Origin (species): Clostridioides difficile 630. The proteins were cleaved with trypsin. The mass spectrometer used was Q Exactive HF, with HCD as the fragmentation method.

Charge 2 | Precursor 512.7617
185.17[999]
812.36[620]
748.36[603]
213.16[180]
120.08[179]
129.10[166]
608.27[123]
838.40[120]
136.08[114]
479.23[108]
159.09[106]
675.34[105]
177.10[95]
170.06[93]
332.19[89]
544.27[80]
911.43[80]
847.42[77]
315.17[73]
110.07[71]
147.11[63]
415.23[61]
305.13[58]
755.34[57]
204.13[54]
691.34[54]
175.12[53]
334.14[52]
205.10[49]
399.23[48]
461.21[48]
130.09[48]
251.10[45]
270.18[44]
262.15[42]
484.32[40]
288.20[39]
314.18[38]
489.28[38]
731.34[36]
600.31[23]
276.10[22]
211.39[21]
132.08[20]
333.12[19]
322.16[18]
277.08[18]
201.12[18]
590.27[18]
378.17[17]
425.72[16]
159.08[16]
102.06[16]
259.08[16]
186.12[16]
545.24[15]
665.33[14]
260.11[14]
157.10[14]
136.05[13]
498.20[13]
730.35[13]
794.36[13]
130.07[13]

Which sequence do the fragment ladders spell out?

The precursor's neutral mass is 1023.509 Da, given m/z 512.7617 and charge 2+.

y fragments, read from the C-terminus, starting with one water and one proton (19.018):
y1 147.11: +128.09 = K
y2 204.13: +57.02 = G
y3 332.19: +128.06 = Q
y4 479.23: +147.04 = M(+15.99)
y5 608.27: +129.04 = E
y6 755.34: +147.07 = F
y7 812.36: +57.02 = G
y8 911.43: +99.07 = V
Mass difference, last y ion to MH+: 113.09 = L/I

Start at 1.007 (a proton) and follow the b series from the N-terminus:
b2 213.16: +212.15 = a gap that fits L/I + V (order open)
b3 270.18: +57.02 = G

It matches LVGFEM(+15.99)QGK, which is 1023.506 Da by calculation. Note that the steps do not separate L from I.

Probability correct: 0.99
Peak annotations: y1 at 147.11, y2 at 204.13, y3 at 332.19, y4 at 479.23, y5 at 608.27, y6 at 755.34, y6^2+ at 378.17, y7 at 812.36, y8 at 911.43, b2 at 213.16, b3 at 270.18, y1-H2O at 129.10, y1-NH3 at 130.09, y2-H2O at 186.12, y3-H2O at 314.18, y3-NH3 at 315.17, y4-CH4SO at 415.23, y5-CH4SO at 544.27, y5-H2O at 590.27, y7-CH4SO at 748.36, y7-H2O at 794.36, b4-H2O at 399.23, a2 at 185.17, internal-VG at 157.10, internal-GF-CO at 177.10, internal-GF at 205.10, internal-EM(+15.99)-H2O at 259.08, internal-M(+15.99)Q at 276.10, internal-EM(+15.99) at 277.08, internal-M(+15.99)QG at 333.12, internal-GFE at 334.14, imm E at 102.06, imm F at 120.08